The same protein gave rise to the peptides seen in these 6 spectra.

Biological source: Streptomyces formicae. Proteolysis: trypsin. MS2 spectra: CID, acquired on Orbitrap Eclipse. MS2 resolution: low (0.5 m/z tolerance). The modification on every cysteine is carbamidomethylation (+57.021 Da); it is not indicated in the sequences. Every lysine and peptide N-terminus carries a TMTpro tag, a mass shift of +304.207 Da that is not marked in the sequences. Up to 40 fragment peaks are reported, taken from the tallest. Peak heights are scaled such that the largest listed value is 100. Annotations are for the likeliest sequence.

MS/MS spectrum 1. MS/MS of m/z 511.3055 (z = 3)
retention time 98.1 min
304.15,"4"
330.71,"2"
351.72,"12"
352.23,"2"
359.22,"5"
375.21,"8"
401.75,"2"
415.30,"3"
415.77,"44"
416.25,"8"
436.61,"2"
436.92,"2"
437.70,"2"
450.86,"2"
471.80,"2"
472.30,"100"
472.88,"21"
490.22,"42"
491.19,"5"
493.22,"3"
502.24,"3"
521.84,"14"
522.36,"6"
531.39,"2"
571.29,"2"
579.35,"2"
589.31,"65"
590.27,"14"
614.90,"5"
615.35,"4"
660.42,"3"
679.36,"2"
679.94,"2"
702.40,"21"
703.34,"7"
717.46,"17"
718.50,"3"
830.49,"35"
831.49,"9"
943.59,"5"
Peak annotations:
304.15,y2+ +ER
375.21,y3+ +A
490.22,y4+ +D
589.31,y5+ +V
702.40,y6+ +L
351.72,y6++
531.39,b2+ +IL
660.42,b3+ +E
717.46,b4+ +G
830.49,b5+ +L
415.77,b5++
943.59,b6+ +L
472.30,b6++
521.84,b7++ +V
579.35,b8++ +D
614.90,b9++ +A
679.36,b10++ +E
491.19,y4+ isotope
590.27,y5+ isotope
703.34,y6+ isotope
718.50,b4+ isotope
831.49,b5+ isotope
Match: ILEGLLVDAER - very high

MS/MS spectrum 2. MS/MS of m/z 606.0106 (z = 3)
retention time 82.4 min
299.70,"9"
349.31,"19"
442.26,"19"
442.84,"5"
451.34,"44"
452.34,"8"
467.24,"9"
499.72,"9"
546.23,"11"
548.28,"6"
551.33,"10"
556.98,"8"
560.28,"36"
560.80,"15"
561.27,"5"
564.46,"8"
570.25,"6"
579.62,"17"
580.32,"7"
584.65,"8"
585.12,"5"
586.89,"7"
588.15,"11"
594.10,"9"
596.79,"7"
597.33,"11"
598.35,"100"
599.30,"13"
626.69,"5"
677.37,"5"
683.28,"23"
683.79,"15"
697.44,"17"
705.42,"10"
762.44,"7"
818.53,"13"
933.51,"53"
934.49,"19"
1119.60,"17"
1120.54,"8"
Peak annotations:
451.34,y1+ +K
598.35,y2+ +M(+15.99)
299.70,y2++
697.44,y3+ +V
349.31,y3++
442.26,y4++ +W
499.72,y5++ +D
705.42,b4+
818.53,b5+ +I
933.51,b6+ +D
467.24,b6++
1119.60,b7+ +W
560.28,b7++
683.28,b9++ +VM(+15.99)
580.32,y2-H2O+
551.33,b7-H2O++
548.28,a3+
677.37,a4+
452.34,y1+ isotope
599.30,y2+ isotope
934.49,b6+ isotope
1120.54,b7+ isotope
Match: IGTEIDWVM(+15.99)K - very high

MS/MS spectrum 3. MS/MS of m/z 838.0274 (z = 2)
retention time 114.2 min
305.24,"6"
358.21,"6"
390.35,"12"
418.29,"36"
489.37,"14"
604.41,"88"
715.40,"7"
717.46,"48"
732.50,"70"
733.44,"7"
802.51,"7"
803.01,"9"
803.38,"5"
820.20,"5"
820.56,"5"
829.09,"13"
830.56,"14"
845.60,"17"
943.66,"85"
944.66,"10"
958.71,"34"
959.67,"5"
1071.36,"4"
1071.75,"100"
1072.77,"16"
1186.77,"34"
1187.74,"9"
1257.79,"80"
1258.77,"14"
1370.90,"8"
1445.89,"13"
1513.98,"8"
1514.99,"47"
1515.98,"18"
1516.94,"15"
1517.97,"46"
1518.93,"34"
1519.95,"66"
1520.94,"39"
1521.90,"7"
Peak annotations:
732.50,y6+
845.60,y7+ +I
958.71,y8+ +L
1071.75,y9+ +I
1186.77,y10+ +D
1257.79,y11+ +A
418.29,b1+ +L
489.37,b2+ +A
604.41,b3+ +D
717.46,b4+ +I
830.56,b5+ +L
943.66,b6+ +I
358.21,y3-NH3+
715.40,y6-NH3+
390.35,a1+
802.51,a5+
829.09,precursor-H2O++
733.44,y6+ isotope
944.66,b6+ isotope
959.67,y8+ isotope
1072.77,y9+ isotope
1258.77,y11+ isotope
Match: LADILIPFLVTR - very high

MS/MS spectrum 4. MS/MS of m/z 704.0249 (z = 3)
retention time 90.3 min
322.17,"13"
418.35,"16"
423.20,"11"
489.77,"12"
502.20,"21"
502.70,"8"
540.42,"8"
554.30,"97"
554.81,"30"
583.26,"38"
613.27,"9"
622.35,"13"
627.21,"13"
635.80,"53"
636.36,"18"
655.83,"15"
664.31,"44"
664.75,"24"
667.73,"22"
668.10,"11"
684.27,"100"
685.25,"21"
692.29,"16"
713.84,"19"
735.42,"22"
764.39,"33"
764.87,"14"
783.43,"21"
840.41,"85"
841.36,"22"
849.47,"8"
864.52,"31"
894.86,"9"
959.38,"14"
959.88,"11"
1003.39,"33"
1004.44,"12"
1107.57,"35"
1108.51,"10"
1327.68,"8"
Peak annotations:
322.17,y2+ +FR
423.20,y3+ +T
583.26,y4+ +C
684.27,y5+ +T
783.43,y6+ +V
840.41,y7+ +G
1003.39,y8+ +Y
502.20,y8++
418.35,b1+ +I
622.35,b3+ +FG
735.42,b4+ +L
864.52,b5+ +E
489.77,b6++ +N
1107.57,b7+ +E
554.30,b7++
635.80,b8++ +Y
1327.68,b9+ +G
664.31,b9++
713.84,b10++ +V
764.39,b11++ +T
894.86,b13++ +CT
959.38,b14-H2O++
655.83,b9-H2O++ or b9-NH3++
685.25,y5+ isotope
841.36,y7+ isotope
1004.44,y8+ isotope
1108.51,b7+ isotope
Match: IFGLENEYGVTCTFR - very high

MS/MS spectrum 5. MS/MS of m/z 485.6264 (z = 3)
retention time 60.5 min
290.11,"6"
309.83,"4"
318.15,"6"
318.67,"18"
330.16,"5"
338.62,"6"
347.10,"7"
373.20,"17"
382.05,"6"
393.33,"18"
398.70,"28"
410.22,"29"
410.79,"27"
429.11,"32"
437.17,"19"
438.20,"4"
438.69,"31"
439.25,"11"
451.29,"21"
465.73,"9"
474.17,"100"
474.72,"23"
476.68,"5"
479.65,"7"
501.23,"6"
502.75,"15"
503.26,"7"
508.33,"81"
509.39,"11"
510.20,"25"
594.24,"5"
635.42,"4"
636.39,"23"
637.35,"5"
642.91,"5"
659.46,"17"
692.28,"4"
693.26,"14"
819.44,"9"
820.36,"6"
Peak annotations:
451.29,y1+ +K
508.33,y2+ +G
636.39,y4+ +GA
318.67,y4++
398.70,y5++ +C
659.46,b3+ +QLL
819.44,b4+ +C
410.22,b4++
438.69,b5++ +G
474.17,b6++ +A
502.75,b7++ +G
509.39,y2+ isotope
637.35,y4+ isotope
Match: QLLCGAGK - very high

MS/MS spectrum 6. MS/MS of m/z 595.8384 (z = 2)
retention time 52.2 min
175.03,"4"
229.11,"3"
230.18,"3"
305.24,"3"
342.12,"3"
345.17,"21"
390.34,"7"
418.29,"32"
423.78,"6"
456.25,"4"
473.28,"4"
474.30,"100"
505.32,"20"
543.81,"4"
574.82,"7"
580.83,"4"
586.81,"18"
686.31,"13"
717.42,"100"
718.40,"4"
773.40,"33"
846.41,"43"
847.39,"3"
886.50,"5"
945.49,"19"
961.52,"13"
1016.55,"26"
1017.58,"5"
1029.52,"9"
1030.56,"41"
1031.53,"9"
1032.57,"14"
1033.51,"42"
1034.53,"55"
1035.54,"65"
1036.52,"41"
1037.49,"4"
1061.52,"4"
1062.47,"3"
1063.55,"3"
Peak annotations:
175.03,y1+ +R
345.17,y3+ +VA
474.30,y4+ +E
686.31,y6+ +PD
773.40,y7+ +S
418.29,b1+ +L
505.32,b2+ +S
717.42,b4+ +PD
846.41,b5+ +E
945.49,b6+ +V
1016.55,b7+ +A
229.11,y2-NH3+
456.25,y4-H2O+
390.34,a1+
586.81,precursor-H2O++
718.40,b4+ isotope
847.39,b5+ isotope
1017.58,b7+ isotope
Match: LSPDEVAR - very high

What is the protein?
Pup--protein ligase (pafA, A0ABY3WNA6).

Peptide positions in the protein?
IFGLENEYGVTCTFR (5-19), LSPDEVAR (24-31), ILEGLLVDAER (85-95), LADILIPFLVTR (137-148), QLLCGAGK (149-156), IGTEIDWVMK (322-331).

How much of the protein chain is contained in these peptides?
Coverage 14% (64/453 residues).